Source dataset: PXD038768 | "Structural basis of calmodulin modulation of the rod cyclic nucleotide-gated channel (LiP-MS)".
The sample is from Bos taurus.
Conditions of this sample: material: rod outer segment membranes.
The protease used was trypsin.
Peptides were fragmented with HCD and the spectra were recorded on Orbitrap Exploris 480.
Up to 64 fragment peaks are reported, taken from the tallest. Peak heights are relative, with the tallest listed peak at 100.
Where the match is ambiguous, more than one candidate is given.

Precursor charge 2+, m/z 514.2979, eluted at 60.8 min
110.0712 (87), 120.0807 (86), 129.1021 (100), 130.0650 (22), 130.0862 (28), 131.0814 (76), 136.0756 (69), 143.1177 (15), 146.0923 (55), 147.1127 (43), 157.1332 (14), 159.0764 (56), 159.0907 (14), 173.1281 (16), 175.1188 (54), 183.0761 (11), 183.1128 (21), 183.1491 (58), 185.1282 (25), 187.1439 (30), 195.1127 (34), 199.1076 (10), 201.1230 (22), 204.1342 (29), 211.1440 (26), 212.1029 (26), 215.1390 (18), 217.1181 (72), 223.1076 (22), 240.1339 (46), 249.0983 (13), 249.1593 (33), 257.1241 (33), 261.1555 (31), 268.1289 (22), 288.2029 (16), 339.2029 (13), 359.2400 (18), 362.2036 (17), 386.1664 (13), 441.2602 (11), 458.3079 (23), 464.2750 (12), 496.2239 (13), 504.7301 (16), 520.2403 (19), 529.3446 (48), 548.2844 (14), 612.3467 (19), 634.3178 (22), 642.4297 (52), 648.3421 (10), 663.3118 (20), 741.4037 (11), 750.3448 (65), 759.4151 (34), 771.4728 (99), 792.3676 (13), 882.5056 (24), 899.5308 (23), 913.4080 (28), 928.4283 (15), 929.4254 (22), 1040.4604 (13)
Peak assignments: y1 = 175.1188, y2 = 288.2029, y3 = 359.2400, y4 = 458.3079, y5 = 529.3446, y6 = 642.4297, y7 = 771.4728, y8 = 899.5308, b2 = 257.1241, b3 = 386.1664, y8-NH3 = 882.5056, y8-H2O^2+ = 441.2602
Interpretation: (cam)-AQELAVAIR - good
Mods: carbamidomethylation on the N-terminus | Theoretical neutral mass: 1026.5822 Da | Backbone bonds with an ion: 8 of 8 | Observed mass: 1026.581 Da